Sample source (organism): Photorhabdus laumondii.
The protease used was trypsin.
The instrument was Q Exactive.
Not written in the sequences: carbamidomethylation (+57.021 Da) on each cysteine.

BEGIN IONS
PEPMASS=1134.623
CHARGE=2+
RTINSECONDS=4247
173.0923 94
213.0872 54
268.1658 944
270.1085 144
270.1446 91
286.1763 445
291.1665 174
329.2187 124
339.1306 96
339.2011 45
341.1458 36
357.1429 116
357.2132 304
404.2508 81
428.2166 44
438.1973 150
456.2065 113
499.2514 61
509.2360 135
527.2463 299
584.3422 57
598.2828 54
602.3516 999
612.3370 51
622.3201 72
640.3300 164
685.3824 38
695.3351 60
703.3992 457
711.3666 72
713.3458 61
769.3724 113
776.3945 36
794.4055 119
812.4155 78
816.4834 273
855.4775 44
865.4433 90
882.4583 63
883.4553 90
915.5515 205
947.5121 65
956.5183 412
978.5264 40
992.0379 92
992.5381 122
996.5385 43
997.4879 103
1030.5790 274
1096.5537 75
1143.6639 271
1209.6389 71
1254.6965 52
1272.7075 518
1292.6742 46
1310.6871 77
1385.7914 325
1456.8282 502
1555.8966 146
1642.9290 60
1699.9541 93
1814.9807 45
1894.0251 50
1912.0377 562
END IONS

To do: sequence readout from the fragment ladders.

Since the precursor at m/z 1134.623 has charge 2+, its neutral mass is 2267.231 Da.

In the y series, reading runs from the C-terminus and begins at water plus a proton (19.018):
y? 291.1665: +272.1487 = residues left unassigned
y? 404.2508: +113.0843 = L/I
y? 602.3516: +198.1008 = a mass that would fit P + T
y? 703.3992: +101.0476 = T
y? 816.4834: +113.0842 = L/I
y? 915.5515: +99.0681 = V
y? 1030.5790: +115.0275 = D
y? 1143.6639: +113.0849 = L/I
y? 1272.7075: +129.0436 = E
y? 1385.7914: +113.0839 = L/I
y? 1456.8282: +71.0368 = A
y? 1555.8966: +99.0684 = V
y? 1642.9290: +87.0324 = S
y? 1699.9541: +57.0251 = G
y? 1814.9807: +115.0266 = D
y? 1912.0377: +97.0570 = P
Step from the final y ion to the whole peptide (MH+): 356.20 = residues left unassigned

b series, reading in from the N-terminus, initial value a proton (1.007):
b2 173.0923: +172.0850 = a mass that would fit A + T
b3 286.1763: +113.0840 = L/I
b4 357.2132: +71.0369 = A
b? 713.3458: +356.1326 = residues left unassigned
b? 812.4155: +99.0697 = V
b? 883.4553: +71.0398 = A
b? 996.5385: +113.0832 = L/I

That gives (172.0850 Da)LAPDGSVALELDVLT(198.1008 Da)L(272.1487 Da); these steps do not settle the rest. Read L as L or I.

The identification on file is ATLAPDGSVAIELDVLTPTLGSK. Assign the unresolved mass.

172.0850 = AT (calculated 172.085)
198.1008 = PT (calculated 198.100)
272.1487 = GSK (calculated 272.148)
The whole peptide comes to 2267.226 Da, against 2267.231 measured.

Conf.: 99%
Fragment assignments:
m/z 173.0923: b2
m/z 213.0872: PD internal
m/z 268.1658: b3-H2O
m/z 270.1085: PDG internal
m/z 286.1763: b3
m/z 291.1665: y3
m/z 329.2187: a4
m/z 339.2011: b4-H2O
m/z 341.1458: APDG internal
m/z 357.1429: PDGS internal
m/z 357.2132: b4
m/z 404.2508: y4
m/z 456.2065: PDGSV internal
m/z 527.2463: PDGSVA internal
m/z 584.3422: y6-H2O
m/z 602.3516: y6
m/z 685.3824: y7-H2O
m/z 695.3351: b8-H2O
m/z 703.3992: y7
m/z 713.3458: b8
m/z 794.4055: b9-H2O
m/z 812.4155: b9
m/z 816.4834: y8
m/z 865.4433: b10-H2O
m/z 883.4553: b10
m/z 915.5515: y9
m/z 947.5121: y19-H2O^2
m/z 956.5183: y19^2
m/z 978.5264: b11-H2O
m/z 992.0379: y20^2
m/z 992.5381: y20^2+i
m/z 996.5385: b11
m/z 1030.5790: y10
m/z 1143.6639: y11
m/z 1254.6965: y12-H2O
m/z 1272.7075: y12
m/z 1385.7914: y13
m/z 1456.8282: y14
m/z 1555.8966: y15
m/z 1642.9290: y16
m/z 1699.9541: y17
m/z 1814.9807: y18
m/z 1894.0251: y19-H2O
m/z 1912.0377: y19